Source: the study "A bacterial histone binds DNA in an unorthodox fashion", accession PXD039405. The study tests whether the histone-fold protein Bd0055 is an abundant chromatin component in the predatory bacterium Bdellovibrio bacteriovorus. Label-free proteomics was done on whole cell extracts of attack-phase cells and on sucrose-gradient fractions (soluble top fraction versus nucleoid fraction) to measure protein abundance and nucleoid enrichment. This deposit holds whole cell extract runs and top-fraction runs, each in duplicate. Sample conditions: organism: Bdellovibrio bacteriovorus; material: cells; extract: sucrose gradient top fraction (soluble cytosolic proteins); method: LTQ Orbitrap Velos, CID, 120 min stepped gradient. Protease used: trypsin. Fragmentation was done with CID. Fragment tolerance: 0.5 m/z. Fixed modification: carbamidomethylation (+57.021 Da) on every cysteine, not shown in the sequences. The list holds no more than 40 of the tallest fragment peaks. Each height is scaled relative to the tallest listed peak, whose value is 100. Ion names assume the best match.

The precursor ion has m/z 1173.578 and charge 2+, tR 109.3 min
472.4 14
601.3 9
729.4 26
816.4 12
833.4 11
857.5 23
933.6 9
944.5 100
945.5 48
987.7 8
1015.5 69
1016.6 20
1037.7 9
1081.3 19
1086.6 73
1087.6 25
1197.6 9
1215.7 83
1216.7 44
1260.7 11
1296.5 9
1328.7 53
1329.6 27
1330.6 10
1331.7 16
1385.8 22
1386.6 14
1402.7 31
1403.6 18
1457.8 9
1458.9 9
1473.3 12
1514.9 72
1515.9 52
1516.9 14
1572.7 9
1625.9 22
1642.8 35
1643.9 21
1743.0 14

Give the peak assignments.
472.4 -> y4, 601.3 -> y5, 729.4 -> y6, 857.5 -> y7, 944.5 -> y8, 945.5 -> y8 iso1, 1015.5 -> y9, 1016.6 -> y9 iso1, 1037.7 -> y19²⁺, 1081.3 -> y20²⁺, 1086.6 -> y10, 1087.6 -> y10 iso1, 1197.6 -> y11-H2O, 1215.7 -> y11, 1216.7 -> y11 iso1, 1260.7 -> b12, 1328.7 -> y12, 1329.6 -> y12 iso1, 1331.7 -> b13, 1402.7 -> b14, 1403.6 -> b14 iso1, 1457.8 -> y13, 1458.9 -> y13 iso1, 1514.9 -> y14, 1515.9 -> y14 iso1, 1625.9 -> y15-NH3, 1642.8 -> y15, 1643.9 -> y15 iso1

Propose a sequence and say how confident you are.
- NASGQM(ox)VQGEIEAASQQEAIIR	0.99

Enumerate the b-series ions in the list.
b12, b13 and b14.

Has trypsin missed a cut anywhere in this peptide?
No site was missed.

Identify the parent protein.
Pilus assembly protein PilC (B9G79_11285, A0A1Z3N9H9, Bdellovibrio bacteriovorus), residues 10 to 31.